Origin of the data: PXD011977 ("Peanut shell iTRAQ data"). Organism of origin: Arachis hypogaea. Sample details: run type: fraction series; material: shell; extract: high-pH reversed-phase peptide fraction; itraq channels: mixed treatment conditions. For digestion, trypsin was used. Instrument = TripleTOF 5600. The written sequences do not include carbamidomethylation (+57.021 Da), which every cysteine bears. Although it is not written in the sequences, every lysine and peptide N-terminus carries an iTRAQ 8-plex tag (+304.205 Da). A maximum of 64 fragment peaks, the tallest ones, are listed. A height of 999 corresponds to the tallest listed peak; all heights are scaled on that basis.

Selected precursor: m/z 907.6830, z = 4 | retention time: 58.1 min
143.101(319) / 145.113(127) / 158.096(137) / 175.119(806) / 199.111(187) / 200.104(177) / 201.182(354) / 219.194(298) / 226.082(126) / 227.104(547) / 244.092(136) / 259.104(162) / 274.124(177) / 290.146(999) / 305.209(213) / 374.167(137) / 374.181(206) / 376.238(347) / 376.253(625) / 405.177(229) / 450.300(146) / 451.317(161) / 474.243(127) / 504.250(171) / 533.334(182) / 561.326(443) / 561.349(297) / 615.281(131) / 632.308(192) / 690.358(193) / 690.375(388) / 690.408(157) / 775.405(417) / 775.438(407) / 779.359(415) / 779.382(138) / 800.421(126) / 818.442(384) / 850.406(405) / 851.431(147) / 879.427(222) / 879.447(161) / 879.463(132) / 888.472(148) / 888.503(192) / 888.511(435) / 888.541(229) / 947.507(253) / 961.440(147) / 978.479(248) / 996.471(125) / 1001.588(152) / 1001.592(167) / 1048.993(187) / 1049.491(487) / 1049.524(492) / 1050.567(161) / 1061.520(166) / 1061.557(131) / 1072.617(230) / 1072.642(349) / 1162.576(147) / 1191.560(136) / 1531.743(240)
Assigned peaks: 175.12: y1; 200.10: internal-AQ; 226.08: internal-EN-H2O; 244.09: internal-EN; 290.15: y2; 376.25: b1; 405.18: y3; 504.25: y4; 533.33: a3; 561.33: b3; 615.28: y5-NH3; 632.31: y5; 690.38: b4; 779.36: y6; 800.42: b5-H2O; 818.44: b5; 850.41: y7; 961.44: y8-NH3; 978.48: y8; 1048.99: y18++; 1049.49: y9; 1061.52: b7; 1162.58: y10; 1531.74: b12
Candidate peptides: {"AGQEQENEGGNIFSGFTPEFLAQAFQVDDR plus a sodium ion in place of a proton (+21.982 Da), site not determined": 0.90}